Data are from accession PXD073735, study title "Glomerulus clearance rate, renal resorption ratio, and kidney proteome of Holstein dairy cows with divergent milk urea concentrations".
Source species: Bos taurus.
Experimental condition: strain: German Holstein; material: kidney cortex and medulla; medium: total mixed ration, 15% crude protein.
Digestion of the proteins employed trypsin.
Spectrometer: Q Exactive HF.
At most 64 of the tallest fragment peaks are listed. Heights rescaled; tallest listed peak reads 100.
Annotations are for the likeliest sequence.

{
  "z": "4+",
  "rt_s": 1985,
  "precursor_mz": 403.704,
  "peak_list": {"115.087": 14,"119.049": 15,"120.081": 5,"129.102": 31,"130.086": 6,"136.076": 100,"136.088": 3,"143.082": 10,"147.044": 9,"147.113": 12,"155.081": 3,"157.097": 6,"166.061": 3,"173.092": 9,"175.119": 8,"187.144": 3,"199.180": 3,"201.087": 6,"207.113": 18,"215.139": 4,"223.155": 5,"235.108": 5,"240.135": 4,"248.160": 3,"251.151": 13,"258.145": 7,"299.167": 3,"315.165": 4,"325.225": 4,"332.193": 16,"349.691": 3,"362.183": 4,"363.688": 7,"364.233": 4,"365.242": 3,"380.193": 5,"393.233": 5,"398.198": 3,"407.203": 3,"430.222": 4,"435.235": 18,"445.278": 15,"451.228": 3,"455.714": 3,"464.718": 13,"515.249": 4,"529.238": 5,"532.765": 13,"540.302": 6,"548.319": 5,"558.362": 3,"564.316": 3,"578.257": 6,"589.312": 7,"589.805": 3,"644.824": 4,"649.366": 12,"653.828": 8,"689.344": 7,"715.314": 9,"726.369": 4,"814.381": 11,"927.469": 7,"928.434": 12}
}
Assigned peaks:
147.113  y1+ +K
248.160  y2+ +T
814.381  y6+
589.312  y9++ +LHL
653.828  y10++ +E
689.344  y11++ +A
235.108  b2+ +YA
927.469  b8+
532.765  b9++ +H
129.102  y1-H2O+
130.086  y1-NH3+
173.092  y3-NH3++
644.824  y10-H2O++
207.113  a2+
362.183  int(ELH-H2O)
364.233  int(LHL)
380.193  int(ELH)
451.228  int(AELH)
136.076  Y immonium
Sequence: YAAELHLEHWNTK
Assignment confidence: 0.75
Runners-up: none
Neutral mass: 1610.787 Da